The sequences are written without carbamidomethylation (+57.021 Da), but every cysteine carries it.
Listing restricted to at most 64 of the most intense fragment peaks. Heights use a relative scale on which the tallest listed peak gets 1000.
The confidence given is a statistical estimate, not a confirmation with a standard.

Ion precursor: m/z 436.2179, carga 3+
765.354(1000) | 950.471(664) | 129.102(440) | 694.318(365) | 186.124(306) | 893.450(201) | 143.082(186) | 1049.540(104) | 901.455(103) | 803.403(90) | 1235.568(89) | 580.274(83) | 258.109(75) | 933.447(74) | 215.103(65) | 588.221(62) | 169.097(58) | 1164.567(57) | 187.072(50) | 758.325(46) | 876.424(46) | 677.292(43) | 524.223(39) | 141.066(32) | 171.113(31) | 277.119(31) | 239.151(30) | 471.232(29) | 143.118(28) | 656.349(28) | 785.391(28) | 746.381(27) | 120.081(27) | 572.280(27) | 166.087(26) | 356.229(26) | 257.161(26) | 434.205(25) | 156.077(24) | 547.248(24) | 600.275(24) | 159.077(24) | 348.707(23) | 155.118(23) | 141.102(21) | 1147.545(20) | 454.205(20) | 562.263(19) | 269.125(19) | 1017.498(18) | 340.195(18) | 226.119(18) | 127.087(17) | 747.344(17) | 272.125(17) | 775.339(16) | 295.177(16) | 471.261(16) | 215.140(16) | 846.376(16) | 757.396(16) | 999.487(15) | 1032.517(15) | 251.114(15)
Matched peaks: 120.08 = immonium F | 143.08 = b2 | 159.08 = int AD-CO | 166.09 = y1 | 186.12 = int GK | 187.07 = int AD | 215.10 = int DV | 226.12 = y3++ | 257.16 = int GKA | 258.11 = b3 | 272.13 = int DVG | 277.12 = y2-H2O | 356.23 = int VGKA | 434.21 = y3-NH3 | 471.23 = int ANER | 562.26 = y4-H2O | 580.27 = y4 | 677.29 = y5-NH3 | 694.32 = y5 | 747.34 = y6-H2O | 765.35 = y6 | 876.42 = y7-NH3 | 893.45 = y7 | 933.45 = y8-NH3 | 950.47 = y8 | 1032.52 = y9-NH3 | 1049.54 = y9 | 1147.55 = y10-NH3 | 1164.57 = y10
Match: AADVGKANEREF
P(correct): 0.99
Mods: none | Elemental formula: C55H87N17O20 | Intensity explained: 71% | Backbone bonds with an ion: 9 of 11 | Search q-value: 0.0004 | Measured neutral mass: 1305.632 Da | Residues the ladder does not order: R10-E11

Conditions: The sample was prepared from Caenorhabditis elegans. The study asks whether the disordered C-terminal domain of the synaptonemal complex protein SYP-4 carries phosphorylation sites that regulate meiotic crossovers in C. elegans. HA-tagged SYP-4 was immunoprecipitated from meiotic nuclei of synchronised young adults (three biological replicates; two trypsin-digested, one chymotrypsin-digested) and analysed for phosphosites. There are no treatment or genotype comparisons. Sample details: strain: syp-4::ha(ie29); gfp::cosa-1(meIs8); genotype: HA-tagged SYP-4, GFP-tagged COSA-1; material: meiotic nuclei from germline; time: young adult (48 hours after L1); medium: peptone-enriched nematode growth medium with E. coli OP50; treatment: bait: anti-HA antibody (SYP-4::HA); extract: anti-HA immunoprecipitation, in-gel digestion. Enzyme used for proteolysis: chymotrypsin.